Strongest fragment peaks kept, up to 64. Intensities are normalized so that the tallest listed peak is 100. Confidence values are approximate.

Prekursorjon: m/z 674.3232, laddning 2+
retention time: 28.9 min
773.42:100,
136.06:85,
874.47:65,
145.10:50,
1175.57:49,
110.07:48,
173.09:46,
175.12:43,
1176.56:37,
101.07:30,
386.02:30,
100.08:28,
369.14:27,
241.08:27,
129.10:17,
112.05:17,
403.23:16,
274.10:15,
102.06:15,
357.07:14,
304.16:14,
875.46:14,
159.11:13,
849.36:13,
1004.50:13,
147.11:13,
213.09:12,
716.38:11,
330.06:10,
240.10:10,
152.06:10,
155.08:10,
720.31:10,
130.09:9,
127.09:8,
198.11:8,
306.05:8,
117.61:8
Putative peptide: ATGDETGAK(glut)VER
P(correct): 90%
PTMs: glutarylation on K9; Molecular formula: C54H90N16O24; Monoisotopic mass: 1346.6314 Da; Mass error: +0.3 ppm; Backbone bonds with an ion: 7 of 11; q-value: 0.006; From protein: Small ribosomal subunit protein eS1 (RPS3A, P61247); Position in protein: 241-252; Species: Homo sapiens
What each peak is:
y1	175.12
y2	304.16
y3	403.23
y5	716.38
y6	773.42
y7	874.47
y10	1175.57
b2	173.09
b2-H2O	155.08
a2	145.10
int. TGD	274.10
imm(E)	102.06

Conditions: The sample was taken from Homo sapiens. Experimental condition: material: cells; health: clear cell renal cell carcinoma; treatment: anti-HIF2A pull-down. The protein sample was treated with trypsin for digestion. Fragmentation by HCD; spectra measured on Q Exactive.